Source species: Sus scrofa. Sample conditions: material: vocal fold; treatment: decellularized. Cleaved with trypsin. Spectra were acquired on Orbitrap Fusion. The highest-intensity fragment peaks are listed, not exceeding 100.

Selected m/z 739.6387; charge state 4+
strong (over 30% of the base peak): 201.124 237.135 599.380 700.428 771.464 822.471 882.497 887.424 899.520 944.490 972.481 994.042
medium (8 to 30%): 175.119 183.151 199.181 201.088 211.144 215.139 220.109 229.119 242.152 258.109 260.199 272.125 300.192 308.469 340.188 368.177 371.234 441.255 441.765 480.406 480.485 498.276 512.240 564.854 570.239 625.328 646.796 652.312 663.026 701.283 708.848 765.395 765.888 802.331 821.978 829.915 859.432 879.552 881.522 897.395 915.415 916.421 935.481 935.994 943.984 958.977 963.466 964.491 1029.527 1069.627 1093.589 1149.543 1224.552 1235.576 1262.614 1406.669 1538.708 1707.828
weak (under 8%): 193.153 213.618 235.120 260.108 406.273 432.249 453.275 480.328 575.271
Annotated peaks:
  183.151 internal LP-CO
  201.124 internal DL-CO
  211.144 internal LP
  215.139 internal TL
  229.119 internal DL
  235.120 internal PH
  237.135 b2
  242.152 internal IQ
  260.199 y2
  300.192 y5++
  340.188 a3
  368.177 b3
  371.234 y3-H2O
  441.255 y8-H2O++
  453.275 internal PLEL
  512.240 internal PGLED
  570.239 b5
  575.271 b10++
  599.380 y5
  625.328 internal PGLEDL
  700.428 y6
  701.283 b6
  708.848 b13++
  765.395 b14++
  771.464 y7
  802.331 b7
  829.915 b15++
  881.522 y8-H2O
  882.497 y8-NH3
  887.424 b16++
  897.395 b8-H2O
  899.520 y8
  915.415 b8
  916.421 b8 13C
  943.984 b17++
  944.490 b17++ 13C
  963.466 b18-H2O++
  972.481 b18++
  1069.627 y10
  1149.543 b10
  1262.614 b11
First choice: VHMSDMTLPHLPGLEDLGIQATPLELK - confident, 99%
Matched intensity: 69%
Backbone bonds with an ion: 19 of 26
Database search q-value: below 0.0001
Precursor neutral mass: 2954.526 Da
Residues whose order the peaks leave open: V1-H2, S4-D5, P9-H10, P12-G13, P23-E25, L26-K27